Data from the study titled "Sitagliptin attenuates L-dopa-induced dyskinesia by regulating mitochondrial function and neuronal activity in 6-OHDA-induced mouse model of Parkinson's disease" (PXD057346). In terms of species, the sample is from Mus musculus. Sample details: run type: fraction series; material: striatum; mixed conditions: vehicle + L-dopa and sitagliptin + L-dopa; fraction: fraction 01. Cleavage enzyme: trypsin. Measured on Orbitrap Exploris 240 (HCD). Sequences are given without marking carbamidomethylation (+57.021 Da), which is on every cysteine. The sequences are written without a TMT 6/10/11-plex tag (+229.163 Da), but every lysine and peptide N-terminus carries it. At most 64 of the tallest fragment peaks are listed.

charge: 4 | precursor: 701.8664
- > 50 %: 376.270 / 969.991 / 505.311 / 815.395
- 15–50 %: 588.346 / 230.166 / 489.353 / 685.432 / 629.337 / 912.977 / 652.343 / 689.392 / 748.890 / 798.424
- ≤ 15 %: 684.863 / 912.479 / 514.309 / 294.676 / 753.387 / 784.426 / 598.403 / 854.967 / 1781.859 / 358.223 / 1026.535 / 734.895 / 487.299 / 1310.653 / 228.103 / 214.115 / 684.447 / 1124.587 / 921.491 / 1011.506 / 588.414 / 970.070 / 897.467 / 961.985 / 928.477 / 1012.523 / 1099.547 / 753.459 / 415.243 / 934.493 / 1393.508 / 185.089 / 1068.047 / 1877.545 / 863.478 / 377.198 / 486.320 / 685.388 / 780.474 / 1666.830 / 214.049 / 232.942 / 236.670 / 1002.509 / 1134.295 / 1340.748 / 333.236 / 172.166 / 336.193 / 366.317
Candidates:
1. QGVDADINGLRQVLDN[+0.9840]LTM[+15.9949]EK	fairly high, 90%
Formula: C113[13C]8H204N30[15N]2O41S
Theoretical neutral mass: 2803.4792 Da
Error: -15.2 ppm
Bond coverage: 17 of 20
Neutral mass: 2803.436 Da
Residues whose order the peaks leave open: A5-D6, N8-G9, L10-R11
Labelled peaks:
m/z 230.166: whole tag
m/z 358.223: b1
m/z 376.270: y1
m/z 377.198: y4++
m/z 415.243: b2
m/z 486.320: a3
m/z 487.299: y2-H2O
m/z 505.311: y2
m/z 514.309: b3
m/z 588.346: y3-CH4SO
m/z 629.337: b4
m/z 652.343: y3
m/z 684.863: b11++
m/z 689.392: y4-CH4SO
m/z 748.890: b12++
m/z 753.387: y4
m/z 798.424: b13++
m/z 815.395: b6
m/z 854.967: b14++
m/z 912.479: b15++
m/z 912.977: b15++ isotope
m/z 928.477: b7
m/z 969.991: b16++
m/z 1026.535: b17++
m/z 1068.047: b18-H2O++
m/z 1099.547: b9